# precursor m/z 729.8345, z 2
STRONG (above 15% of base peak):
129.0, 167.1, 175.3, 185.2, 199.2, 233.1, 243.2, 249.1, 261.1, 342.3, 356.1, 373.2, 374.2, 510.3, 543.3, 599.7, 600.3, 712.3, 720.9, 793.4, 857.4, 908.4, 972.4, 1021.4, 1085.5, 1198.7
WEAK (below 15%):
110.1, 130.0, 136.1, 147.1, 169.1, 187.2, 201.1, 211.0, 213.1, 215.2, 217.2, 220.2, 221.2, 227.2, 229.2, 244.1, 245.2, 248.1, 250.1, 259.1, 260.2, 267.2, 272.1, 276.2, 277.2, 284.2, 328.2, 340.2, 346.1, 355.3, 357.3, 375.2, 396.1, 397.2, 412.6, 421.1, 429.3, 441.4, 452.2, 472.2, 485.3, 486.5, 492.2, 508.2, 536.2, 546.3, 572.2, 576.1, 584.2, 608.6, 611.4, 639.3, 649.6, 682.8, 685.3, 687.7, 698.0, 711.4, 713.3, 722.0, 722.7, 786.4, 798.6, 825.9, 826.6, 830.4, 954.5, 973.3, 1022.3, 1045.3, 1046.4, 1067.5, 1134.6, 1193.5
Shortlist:
* EMLLDAM[Oxidation]EHPEK, very high, 99%
Modified residues: oxidation on M7
Elemental formula: C61H99N15O22S2
Error: +1.0 ppm
Explained intensity: 42%
Bonds covered: 10 of 11
Stretches of unproven order: E1-M2
Peaks accounted for: 110.1 [imm. H] | 147.1 [y1] | 233.1 [a2] | 243.2 [b2-H2O] | 259.1 [y2-NH3] | 261.1 [b2] | 276.2 [y2] | 346.1 [a3] | 356.1 [b3-H2O] | 357.3 [b3-H2O 13C] | 373.2 [y3] | 429.3 [y7 2+] | 492.2 [y4-H2O] | 510.3 [y4] | 543.3 [y9 2+] | 639.3 [y5] | 720.9 [p-H2O 2+] | 786.4 [y6] | 857.4 [y7] | 972.4 [y8] | 973.3 [y8 13C] | 1067.5 [y9-H2O] | 1085.5 [y9] | 1198.7 [y10]

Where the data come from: Proteolysis was carried out with trypsin. Instrument for these spectra: Orbitrap Fusion Lumos. Fragment masses are of low resolution, good to about 0.5 m/z.